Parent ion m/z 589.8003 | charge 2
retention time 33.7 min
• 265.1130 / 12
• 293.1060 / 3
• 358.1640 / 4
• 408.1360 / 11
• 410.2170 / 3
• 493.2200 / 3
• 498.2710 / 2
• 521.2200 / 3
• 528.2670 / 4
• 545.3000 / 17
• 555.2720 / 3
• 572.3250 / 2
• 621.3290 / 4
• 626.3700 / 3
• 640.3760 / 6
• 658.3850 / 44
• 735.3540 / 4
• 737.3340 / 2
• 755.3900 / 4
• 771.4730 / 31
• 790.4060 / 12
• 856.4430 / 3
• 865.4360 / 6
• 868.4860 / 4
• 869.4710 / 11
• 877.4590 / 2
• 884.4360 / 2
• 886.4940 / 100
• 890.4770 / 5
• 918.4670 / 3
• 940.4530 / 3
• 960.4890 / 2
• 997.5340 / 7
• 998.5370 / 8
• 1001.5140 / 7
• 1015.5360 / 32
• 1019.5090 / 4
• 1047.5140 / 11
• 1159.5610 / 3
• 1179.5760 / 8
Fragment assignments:
545.3000	y4
658.3850	y5
771.4730	y6
886.4940	y7
1015.5360	y8
293.1060	b2
408.1360	b3
521.2200	b4
790.4060	b6
918.4670	b7
1047.5140	b8
528.2670	y4-17
640.3760	y5-18
868.4860	y7-18
869.4710	y7-17
997.5340	y8-18
265.1130	a2
493.2200	a4
890.4770	a7
1019.5090	a8
358.1640	int(EDL)
998.5370	y8-18 M+1
Match: YEDLLRQEL
Certainty: confident, 99%
Could also be: n/a
Elemental formula: C52H83N13O18
Theoretical neutral mass: 1177.5979 Da
Error: -10.1 ppm
Share of listed intensity explained: 84%
Bonds covered: 8 of 8
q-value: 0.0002
Source protein: Potassium channel subfamily K member 1 (KCNK1, O00180)
Position in protein: 48-56
Taxon: Homo sapiens
Order not shown by the fragments: none

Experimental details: The sample was obtained from Homo sapiens. Conditions of this sample: material: pleural effusion cells; clinical group: epithelioid malignant pleural mesothelioma; extract: HLA class I peptides (W6/32 immunoprecipitation). Was there a digestion step? No, the peptides were measured without protease treatment. Instrument of acquisition: Bruker Daltonics timsTOF series.